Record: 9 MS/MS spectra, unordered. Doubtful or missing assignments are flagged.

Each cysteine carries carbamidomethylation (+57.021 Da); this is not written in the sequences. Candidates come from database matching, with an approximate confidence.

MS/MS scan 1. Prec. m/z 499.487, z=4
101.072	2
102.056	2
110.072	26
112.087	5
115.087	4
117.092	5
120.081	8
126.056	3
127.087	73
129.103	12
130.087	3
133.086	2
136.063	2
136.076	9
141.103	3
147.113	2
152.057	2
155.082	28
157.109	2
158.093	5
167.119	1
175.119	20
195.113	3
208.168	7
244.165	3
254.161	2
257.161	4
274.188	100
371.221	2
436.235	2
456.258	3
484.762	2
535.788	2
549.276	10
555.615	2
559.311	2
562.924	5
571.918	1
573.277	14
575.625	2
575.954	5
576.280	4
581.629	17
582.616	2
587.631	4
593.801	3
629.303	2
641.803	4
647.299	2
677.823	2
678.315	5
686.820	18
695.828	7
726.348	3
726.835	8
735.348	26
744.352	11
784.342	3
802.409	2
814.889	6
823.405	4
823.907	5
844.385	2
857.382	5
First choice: GPPPAHRPSRS[Phospho]QEEDVR
Probability correct: 0.60
Other candidates: GPPPAHRPS[Phospho]RSQEEDVR, probability 0.30
The peaks do not settle the modification site.
Source protein: Pal1-domain-containing protein (NCU00687, Q7SHW7)
Fragment matches for the leading candidate: 175.119 y1 +R | 274.188 y2 +V | 195.113 y3²⁺ +D | 647.299 y5 +EE | 155.082 b2 +GP | 157.109 y1-H2O | 158.093 y1-NH3 | 257.161 y2-NH3 | 844.385 y7-H3PO4 | 823.405 y14-H3PO4²⁺ | 127.087 a2 | 254.161 RP internal | 559.311 PPAHR internal | 101.072 immonium Q | 102.056 immonium E | 110.072 immonium H | 112.087 immonium R-NH3 | 823.907 y14-H3PO4²⁺ M+1

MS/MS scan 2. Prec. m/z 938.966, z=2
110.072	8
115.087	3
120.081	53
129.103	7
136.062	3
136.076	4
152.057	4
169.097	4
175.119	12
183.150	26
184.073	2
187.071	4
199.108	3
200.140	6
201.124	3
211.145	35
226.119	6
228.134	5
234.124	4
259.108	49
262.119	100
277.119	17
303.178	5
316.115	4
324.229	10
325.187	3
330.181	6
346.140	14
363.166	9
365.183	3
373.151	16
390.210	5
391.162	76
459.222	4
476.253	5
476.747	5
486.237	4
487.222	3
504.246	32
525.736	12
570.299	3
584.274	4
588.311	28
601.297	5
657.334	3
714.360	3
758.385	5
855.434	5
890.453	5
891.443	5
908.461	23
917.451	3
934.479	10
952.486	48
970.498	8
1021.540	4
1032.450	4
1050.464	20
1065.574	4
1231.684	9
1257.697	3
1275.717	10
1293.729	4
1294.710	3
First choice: [Acetyl]-SFNLPILPPTS[Phospho]PTSQR
Probability correct: 0.95
Modified residues: acetylation on the N-terminus and phosphorylation on S11 | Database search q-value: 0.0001 | Source protein: Actin-like ATPase domain-containing protein (NCU01499, Q1K5L1) | Order not shown by the fragments: S1-F2, P8-S11, P12-T13
Fragment matches: 175.119 y1 +R | 303.178 y2 +Q | 390.210 y3 +S | 588.311 y5 +PT | 1050.464 y9 | 525.736 y9²⁺ | 277.119 b2 +[Acetyl]-SF | 391.162 b3 +N | 504.246 b4 +L | 601.297 b5 +P | 570.299 y5-H2O | 657.334 y6-H3PO4 | 758.385 y7-H3PO4 | 855.434 y8-H3PO4 | 952.486 y9-H3PO4 | 1032.450 y9-H2O | 476.747 y9-H3PO4²⁺ | 1065.574 y10-H3PO4 | 1275.717 y12-H3PO4 | 259.108 b2-H2O | 373.151 b3-H2O | 486.237 b4-H2O | 487.222 b4-NH3 | 584.274 b5-NH3 | 363.166 a3 | 476.253 a4 | 183.150 LP-CO internal | 199.108 PT internal | 200.140 NL-CO internal | 211.145 LP internal | 228.134 NL internal | 234.124 FN-CO internal | 262.119 FN internal | 324.229 LPI internal | 325.187 NLP internal | 120.081 immonium F

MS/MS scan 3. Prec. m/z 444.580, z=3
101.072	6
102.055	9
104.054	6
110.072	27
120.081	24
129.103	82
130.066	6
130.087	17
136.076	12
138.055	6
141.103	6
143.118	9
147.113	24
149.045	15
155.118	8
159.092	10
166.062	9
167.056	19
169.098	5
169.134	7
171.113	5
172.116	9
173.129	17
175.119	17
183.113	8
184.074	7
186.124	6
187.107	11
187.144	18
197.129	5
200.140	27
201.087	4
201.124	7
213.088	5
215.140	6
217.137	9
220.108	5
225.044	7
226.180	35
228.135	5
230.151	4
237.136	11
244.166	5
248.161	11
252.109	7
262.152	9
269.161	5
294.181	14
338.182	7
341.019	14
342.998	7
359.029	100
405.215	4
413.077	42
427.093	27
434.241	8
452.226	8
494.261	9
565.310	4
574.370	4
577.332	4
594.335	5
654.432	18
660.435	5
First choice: TLKPDTEIWTK
Probability correct: 0.90
Modified residues: none | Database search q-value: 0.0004 | Source protein: DUF636 domain-containing protein (NCU01424, Q1K6L7) | Order not shown by the fragments: T1-L2, K3-I8
Fragment matches: 147.113 y1 +K | 248.161 y2 +T | 434.241 y3 +W | 215.140 b2 +TL | 129.103 y1-H2O | 130.087 y1-NH3 | 230.151 y2-H2O | 197.129 b2-H2O | 187.144 a2 | 102.055 immonium E | 159.092 immonium W

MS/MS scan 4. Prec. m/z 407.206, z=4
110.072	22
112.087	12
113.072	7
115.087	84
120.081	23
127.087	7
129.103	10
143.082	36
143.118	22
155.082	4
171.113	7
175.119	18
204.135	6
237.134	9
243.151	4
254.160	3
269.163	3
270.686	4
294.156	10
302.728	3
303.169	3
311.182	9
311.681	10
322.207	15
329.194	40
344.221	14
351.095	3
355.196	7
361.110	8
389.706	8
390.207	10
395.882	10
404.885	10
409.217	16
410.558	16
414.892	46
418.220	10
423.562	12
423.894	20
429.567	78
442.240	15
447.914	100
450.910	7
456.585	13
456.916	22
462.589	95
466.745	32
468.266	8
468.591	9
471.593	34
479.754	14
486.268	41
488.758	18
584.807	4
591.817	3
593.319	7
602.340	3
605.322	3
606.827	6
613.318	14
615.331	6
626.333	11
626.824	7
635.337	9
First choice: AAVGPRPTS[Phospho]SHRPGR
Probability correct: 0.75
Other candidates: AAVGPRPT[Phospho]SSHRPGR, probability 0.15; AAVGPRPTSS[Phospho]HRPGR, probability 0.05
The peaks do not settle the modification site.
Source protein: Protein kinase (stk-49, Q7S6G1)
Fragment matches for the leading candidate: 175.119 y1 +R | 329.194 y3 +PG | 243.151 y4²⁺ +R | 311.681 y5²⁺ +H | 355.196 y6²⁺ +S | 237.134 y6³⁺ | 143.082 b2 +AA | 311.182 y3-H2O | 468.266 y4-NH3 | 605.322 y5-NH3 | 303.169 y5-NH3²⁺ | 389.706 y7-H3PO4²⁺ | 488.758 y9-H3PO4²⁺ | 615.331 y11-H3PO4²⁺ | 115.087 a2 | 110.072 immonium H | 112.087 immonium R-NH3

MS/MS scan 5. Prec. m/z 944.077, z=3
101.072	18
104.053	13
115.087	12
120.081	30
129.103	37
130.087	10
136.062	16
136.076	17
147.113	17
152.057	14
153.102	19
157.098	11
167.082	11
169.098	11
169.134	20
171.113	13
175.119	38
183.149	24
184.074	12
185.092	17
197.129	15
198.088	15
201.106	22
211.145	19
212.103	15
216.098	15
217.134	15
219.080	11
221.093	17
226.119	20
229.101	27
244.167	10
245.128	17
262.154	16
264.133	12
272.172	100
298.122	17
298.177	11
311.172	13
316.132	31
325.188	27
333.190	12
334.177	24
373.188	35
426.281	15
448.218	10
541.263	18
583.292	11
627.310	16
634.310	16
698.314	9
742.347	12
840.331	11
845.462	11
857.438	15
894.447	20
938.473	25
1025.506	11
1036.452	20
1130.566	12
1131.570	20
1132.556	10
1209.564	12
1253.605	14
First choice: MSPLNTDSSPFQSSPMSPVDNATS[Phospho]PR
Probability correct: 0.85
Other candidates: MSPLNTDSSPFQSSPMSPVDNAT[Phospho]SPR, probability 0.05
The peaks do not settle the modification site.
Modified residues: phosphorylation on S24 | Source protein: GTP binding protein (bud4, U9W4W6) | Order not shown by the fragments: M1-S2, L4-S17, P18-V19, D20-S24
Fragment matches for the leading candidate: 175.119 y1 +R | 272.172 y2 +P | 840.331 y7 | 1036.452 y9 +PV | 219.080 b2 +MS | 316.132 b3 +P | 742.347 y7-H3PO4 | 938.473 y9-H3PO4 | 1025.506 y10-H3PO4 | 1253.605 y12-H3PO4 | 298.122 b3-H2O | 298.177 SPL internal | 325.188 PLN internal | 373.188 PFQ internal | 541.263 PLNTD internal | 101.072 immonium Q | 104.053 immonium M | 120.081 immonium F

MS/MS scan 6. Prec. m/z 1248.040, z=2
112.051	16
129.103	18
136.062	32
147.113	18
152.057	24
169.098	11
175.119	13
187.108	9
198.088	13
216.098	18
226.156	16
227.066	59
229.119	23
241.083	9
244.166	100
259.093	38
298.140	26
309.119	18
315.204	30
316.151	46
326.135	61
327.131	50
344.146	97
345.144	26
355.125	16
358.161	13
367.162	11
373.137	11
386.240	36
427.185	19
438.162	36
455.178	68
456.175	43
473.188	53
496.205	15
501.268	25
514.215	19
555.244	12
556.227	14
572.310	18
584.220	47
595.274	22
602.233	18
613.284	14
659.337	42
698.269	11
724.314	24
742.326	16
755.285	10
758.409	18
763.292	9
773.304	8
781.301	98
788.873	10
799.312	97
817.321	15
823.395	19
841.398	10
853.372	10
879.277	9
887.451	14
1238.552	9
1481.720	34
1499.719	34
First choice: [Acetyl]-SDVEENT[Phospho]VPASEEVEVSADAAPK
Probability correct: 0.60
Other candidates: [Acetyl]-SDVEENTVPAS[Phospho]EEVEVSADAAPK, probability 0.35
The peaks do not settle the modification site.
Source protein: 40S ribosomal protein S12 (NCU06432, Q7RV74)
Fragment matches for the leading candidate: 147.113 y1 +K | 244.166 y2 +P | 315.204 y3 +A | 386.240 y4 +A | 501.268 y5 +D | 572.310 y6 +A | 659.337 y7 +S | 758.409 y8 +V | 887.451 y9 +E | 1499.719 y15 | 344.146 b3 +[Acetyl]-SDV | 473.188 b4 +E | 602.233 b5 +E | 129.103 y1-H2O | 226.156 y2-H2O | 1481.720 y15-H2O | 227.066 b2-H2O | 326.135 b3-H2O | 455.178 b4-H2O | 584.220 b5-H2O | 698.269 b6-H2O | 799.312 b7-H3PO4 | 879.277 b7-H2O | 316.151 a3 | 169.098 PA internal | 187.108 VS internal | 229.119 VE internal | 241.083 EE-H2O internal | 259.093 EE internal | 345.144 SADA internal | 355.125 EEN-H2O internal | 358.161 VEE internal | 373.137 EEN internal | 514.215 PASEE internal | 613.284 PASEEV internal

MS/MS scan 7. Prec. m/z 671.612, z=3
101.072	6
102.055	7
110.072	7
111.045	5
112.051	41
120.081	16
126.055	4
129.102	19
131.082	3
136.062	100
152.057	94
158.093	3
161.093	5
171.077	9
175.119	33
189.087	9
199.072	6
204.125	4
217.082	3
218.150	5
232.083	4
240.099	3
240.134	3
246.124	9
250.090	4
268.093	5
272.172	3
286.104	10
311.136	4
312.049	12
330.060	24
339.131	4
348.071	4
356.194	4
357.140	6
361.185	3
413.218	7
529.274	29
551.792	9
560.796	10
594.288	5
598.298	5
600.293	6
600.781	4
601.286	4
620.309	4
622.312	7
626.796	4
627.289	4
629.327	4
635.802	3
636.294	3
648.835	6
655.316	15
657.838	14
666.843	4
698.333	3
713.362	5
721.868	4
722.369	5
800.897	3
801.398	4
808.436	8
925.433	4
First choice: ESS[Phospho]AQGHSSRPIS[Phospho]PAADR
Probability correct: 0.85
Other candidates: ES[Phospho]SAQGHSSRPIS[Phospho]PAADR, probability 0.10
The peaks do not settle the modification site.
Modified residues: phosphorylation on S3 and phosphorylation on S13 | Source protein: Cell division control protein 10 (NCU03515, Q1K4P2) | Order not shown by the fragments: E1-S2, S3-S13, P14-A15, A16-D17
Fragment matches for the leading candidate: 175.119 y1 +R | 361.185 y3 +AD | 529.274 y5 +PA | 217.082 b2 +ES | 158.093 y1-NH3 | 598.298 y6-H3PO4 | 356.194 y7-H3PO4²⁺ | 808.436 y8-H3PO4 | 666.843 y13-H3PO4²⁺ | 199.072 b2-H2O | 286.104 b3-H3PO4 | 357.140 b4-H3PO4 | 102.055 a1 | 189.087 a2 | 240.134 PAA internal | 101.072 immonium Q | 110.072 immonium H

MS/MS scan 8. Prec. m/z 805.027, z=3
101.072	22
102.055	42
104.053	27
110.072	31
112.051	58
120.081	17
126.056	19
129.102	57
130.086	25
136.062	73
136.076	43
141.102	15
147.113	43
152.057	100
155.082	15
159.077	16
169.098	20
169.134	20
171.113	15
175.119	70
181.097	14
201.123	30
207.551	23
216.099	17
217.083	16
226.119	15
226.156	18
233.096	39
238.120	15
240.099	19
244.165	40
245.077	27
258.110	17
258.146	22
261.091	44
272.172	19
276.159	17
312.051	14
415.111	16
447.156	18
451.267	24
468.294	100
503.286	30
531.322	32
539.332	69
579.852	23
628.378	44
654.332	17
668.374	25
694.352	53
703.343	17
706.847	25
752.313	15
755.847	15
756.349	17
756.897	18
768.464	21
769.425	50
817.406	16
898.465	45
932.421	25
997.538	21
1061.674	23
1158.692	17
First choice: TNS[Phospho]RNVYDEQEVETEAPPVR
Probability correct: 0.90
Other candidates: T[Phospho]NSRNVYDEQEVETEAPPVR, probability 0.10
The peaks do not settle the modification site.
Modified residues: phosphorylation on S3 | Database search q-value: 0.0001 | Source protein: BAR domain-containing protein (NCU01068, Q1K8A1) | Order not shown by the fragments: T1-N2, S3-V6, Y7-E11, P17-V19
Fragment matches for the leading candidate: 175.119 y1 +R | 468.294 y4 +PPV | 539.332 y5 +A | 668.374 y6 +E | 769.425 y7 +T | 898.465 y8 +E | 997.538 y9 +V | 216.099 b2 +TN | 752.313 b6 | 451.267 y4-NH3 | 654.332 b6-H3PO4 | 817.406 b7-H3PO4 | 932.421 b8-H3PO4 | 101.072 immonium Q | 102.055 immonium E | 136.076 immonium Y

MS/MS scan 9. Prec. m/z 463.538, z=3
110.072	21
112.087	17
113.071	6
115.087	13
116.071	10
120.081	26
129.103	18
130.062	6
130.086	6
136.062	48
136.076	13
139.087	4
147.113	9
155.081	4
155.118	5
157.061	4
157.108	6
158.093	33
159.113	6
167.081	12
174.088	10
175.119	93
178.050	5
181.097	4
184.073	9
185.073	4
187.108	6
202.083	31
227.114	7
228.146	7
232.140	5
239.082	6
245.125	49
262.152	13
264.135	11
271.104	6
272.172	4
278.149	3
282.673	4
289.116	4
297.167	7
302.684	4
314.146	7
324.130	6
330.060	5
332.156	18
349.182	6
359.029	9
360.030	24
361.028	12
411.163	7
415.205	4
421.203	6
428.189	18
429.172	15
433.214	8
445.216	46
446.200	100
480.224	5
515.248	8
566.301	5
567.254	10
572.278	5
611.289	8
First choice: RAS[Phospho]EANISSSMR
Probability correct: 0.90
Modified residues: phosphorylation on S3 | Source protein: HTH CENPB-type domain-containing protein (NCU00392, Q7RYR8) | Order not shown by the fragments: R1-A2, S3-E4, A5-I7, S9-M11
Fragment matches: 175.119 y1 +R | 480.224 y4 +SSM | 567.254 y5 +S | 433.214 y8²⁺ +ANI | 228.146 b2 +RA | 157.108 y1-H2O | 158.093 y1-NH3 | 297.167 b3-H3PO4 | 611.289 b6-H3PO4 | 112.087 immonium R-NH3

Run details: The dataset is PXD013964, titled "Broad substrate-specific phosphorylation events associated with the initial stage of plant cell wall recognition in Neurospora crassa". Taxon: Neurospora crassa. For digestion, trypsin was used. The instrument in this experiment was Q Exactive.